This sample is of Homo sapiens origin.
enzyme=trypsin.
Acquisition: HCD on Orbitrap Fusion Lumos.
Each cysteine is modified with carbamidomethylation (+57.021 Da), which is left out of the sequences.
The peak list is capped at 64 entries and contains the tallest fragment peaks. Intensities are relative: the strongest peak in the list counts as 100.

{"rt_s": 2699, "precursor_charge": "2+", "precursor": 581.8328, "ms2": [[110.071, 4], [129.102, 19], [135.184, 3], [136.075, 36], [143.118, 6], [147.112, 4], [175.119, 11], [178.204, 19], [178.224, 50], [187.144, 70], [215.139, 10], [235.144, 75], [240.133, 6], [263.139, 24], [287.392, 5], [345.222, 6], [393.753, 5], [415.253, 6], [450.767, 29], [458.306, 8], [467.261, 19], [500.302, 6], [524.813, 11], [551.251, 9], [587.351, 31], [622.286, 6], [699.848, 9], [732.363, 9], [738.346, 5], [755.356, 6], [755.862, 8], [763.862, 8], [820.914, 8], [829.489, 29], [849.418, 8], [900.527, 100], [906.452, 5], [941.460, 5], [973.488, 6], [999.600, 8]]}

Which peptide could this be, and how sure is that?
YVAK(+114.04)ELAVR [near certain, 99%]

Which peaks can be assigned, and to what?
175.119,y1
345.222,y3
458.306,y4
587.351,y5
829.489,y6
900.527,y7
450.767,y7^2
999.600,y8
500.302,y8^2
263.139,b2
235.144,a2
136.075,immonium Y

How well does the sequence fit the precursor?
The calculated value is m/z 581.8326, and the resulting error is +0.4 ppm.

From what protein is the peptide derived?
Delta(14)-sterol reductase LBR (LBR, Q14739), residues 187 to 195.

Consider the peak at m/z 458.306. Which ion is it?
The signal at m/z 458.306 corresponds to y4, namely the last 4 residues (LAVR), charge 1+.

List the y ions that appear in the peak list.
y1, y3, y4, y5, y6, y7 and y8.